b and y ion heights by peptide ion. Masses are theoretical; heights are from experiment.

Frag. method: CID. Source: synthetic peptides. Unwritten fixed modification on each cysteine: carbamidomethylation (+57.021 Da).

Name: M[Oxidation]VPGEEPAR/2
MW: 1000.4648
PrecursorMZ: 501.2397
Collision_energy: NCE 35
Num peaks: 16
175.119 17 y1+
246.156 1 y2+
247.111 22 b2+
301.151 3 y5++
343.209 6 y3+
344.164 3 b3+
378.188 17 y7++
401.185 6 b4+
530.228 3 b5+
601.294 9 y5+
658.315 5 y6+
659.271 2 b6+
755.368 100 y7+
756.323 24 b7+
827.360 2 b8+
854.437 7 y8+

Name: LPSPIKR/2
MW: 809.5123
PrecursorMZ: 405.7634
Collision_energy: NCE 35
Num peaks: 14
175.119 7 y1+
211.144 10 b2+
257.179 9 y4++
298.176 7 b3+
300.695 34 y5++
303.214 2 y2+
349.221 100 y6++
395.229 1 b4+
416.298 3 y3+
508.313 1 b5+
513.351 38 y4+
600.383 39 y5+
636.408 5 b6+
697.436 12 y6+

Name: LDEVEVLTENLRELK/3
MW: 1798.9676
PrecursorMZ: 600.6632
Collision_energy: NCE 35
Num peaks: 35
195.123 1 y3++
229.118 15 b2+
260.197 3 y2+
273.174 1 y4++
358.161 8 b3+
386.737 1 y6++
389.239 1 y3+
451.259 2 y7++
457.229 6 b4+
501.783 8 y8++
545.341 1 y4+
558.325 16 y9++
586.272 3 b5+
607.859 13 y10++
658.425 1 y5+
672.380 93 y11++
685.340 2 b6+
706.375 1 b12++
721.914 53 y12++
770.896 3 b13++
772.468 1 y6+
786.436 100 y13++
798.424 1 b7+
827.438 1 b14++
843.949 81 y14++
899.472 1 b8+
901.510 1 y7+
1002.558 1 y8+
1028.515 1 b9+
1115.642 1 y9+
1142.558 1 b10+
1214.710 1 y10+
1255.642 1 b11+
1411.743 1 b12+
1540.785 1 b13+

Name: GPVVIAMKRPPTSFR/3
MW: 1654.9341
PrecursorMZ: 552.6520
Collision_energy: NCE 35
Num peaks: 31
155.081 1 b2+
175.119 2 y1+
205.113 1 y3++
254.150 12 b3+
304.164 1 y5++
322.187 1 y2+
353.218 13 b4+
398.741 1 b8++
409.219 1 y3+
430.741 9 y7++
466.302 9 b5+
510.267 2 y4+
525.318 3 b10++
537.340 4 b6+
560.308 17 y9++
595.827 57 y10++
607.320 2 y5+
624.368 1 b12++
652.369 100 y11++
668.380 4 b7+
701.903 63 y12++
704.373 21 y6+
741.419 2 b14++
751.437 56 y13++
796.475 1 b8+
799.964 1 y14++
860.474 1 y7+
952.576 1 b9+
988.569 1 y8+
1049.629 1 b10+
1146.682 1 b11+

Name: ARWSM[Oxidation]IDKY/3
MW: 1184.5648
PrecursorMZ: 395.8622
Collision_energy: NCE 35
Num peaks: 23
182.081 21 y1+
213.105 1 y3++
228.146 8 b2+
251.132 2 b4++
269.647 19 y4++
310.176 12 y2+
324.650 41 b5++
343.165 17 y5++
381.192 32 b6++
386.681 29 y6++
414.225 6 b3+
425.203 51 y3+
438.705 3 b7++
479.721 13 y7++
501.257 17 b4+
502.753 25 b8++
538.287 100 y4+
557.771 3 y8++
648.292 19 b5+
685.323 4 y5+
761.376 1 b6+
772.355 1 y6+
876.403 3 b7+

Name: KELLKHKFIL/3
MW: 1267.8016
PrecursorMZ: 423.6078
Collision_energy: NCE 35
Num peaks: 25
132.102 14 y1+
186.118 1 b3++
245.186 11 y2+
258.145 3 b2+
306.708 6 b5++
329.208 100 y5++
371.229 4 b3+
375.237 4 b6++
392.254 7 y3+
393.255 5 y6++
439.285 8 b7++
449.797 1 y7++
484.313 10 b4+
506.339 18 y8++
512.819 9 b8++
520.349 10 y4+
569.361 43 b9++
570.861 39 y9++
612.408 14 b5+
657.408 25 y5+
749.467 2 b6+
785.503 1 y6+
877.562 1 b7+
898.587 1 y7+
1011.671 1 y8+

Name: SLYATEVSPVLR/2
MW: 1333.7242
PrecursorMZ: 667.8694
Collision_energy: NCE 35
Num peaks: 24
201.123 1 b2+
288.203 4 y2+
335.716 1 y6++
364.187 12 b3+
387.271 1 y3+
400.237 1 y7++
435.224 12 b4+
450.761 1 y8++
484.324 75 y4+
486.280 1 y9++
536.271 13 b5+
567.811 44 y10++
571.356 100 y5+
624.353 1 y11++
670.425 1 y6+
764.383 58 b7+
799.467 32 y7+
851.415 47 b8+
900.515 37 y8+
948.467 1 b9+
971.552 18 y9+
1047.536 3 b10+
1134.615 7 y10+
1160.620 8 b11+